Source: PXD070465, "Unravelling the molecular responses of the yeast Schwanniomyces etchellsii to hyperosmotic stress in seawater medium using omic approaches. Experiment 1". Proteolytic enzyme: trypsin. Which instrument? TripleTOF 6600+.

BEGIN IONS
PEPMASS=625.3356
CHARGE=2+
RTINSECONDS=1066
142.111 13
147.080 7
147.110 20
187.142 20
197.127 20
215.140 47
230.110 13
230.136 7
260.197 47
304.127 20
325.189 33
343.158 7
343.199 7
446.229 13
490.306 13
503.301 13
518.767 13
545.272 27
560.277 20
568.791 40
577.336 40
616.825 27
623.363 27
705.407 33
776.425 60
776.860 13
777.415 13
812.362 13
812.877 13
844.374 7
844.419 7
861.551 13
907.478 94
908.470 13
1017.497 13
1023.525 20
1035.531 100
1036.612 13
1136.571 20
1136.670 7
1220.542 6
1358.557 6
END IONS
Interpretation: ITQMAQSMVLK, secure, 99%
Monoisotopic mass: 1248.6570 Da; Share of listed intensity explained: 70%; Bonds covered: 9 of 10; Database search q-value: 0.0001; Measured neutral mass: 1248.657 Da; Residues whose order the peaks leave open: M8-V9
Assignments: 147.110 is y1+ +K; 260.197 is y2+ +L; 490.306 is y4+ +MV; 577.336 is y5+ +S; 705.407 is y6+ +Q; 776.425 is y7+ +A; 907.478 is y8+ +M; 1035.531 is y9+ +Q; 1136.571 is y10+ +T; 568.791 is y10++; 215.140 is b2+ +IT; 343.199 is b3+ +Q; 545.272 is b5+ +MA; 560.277 is y10-NH3++; 197.127 is b2-H2O+; 325.189 is b3-H2O+; 187.142 is a2+; 616.825 is prec-NH3++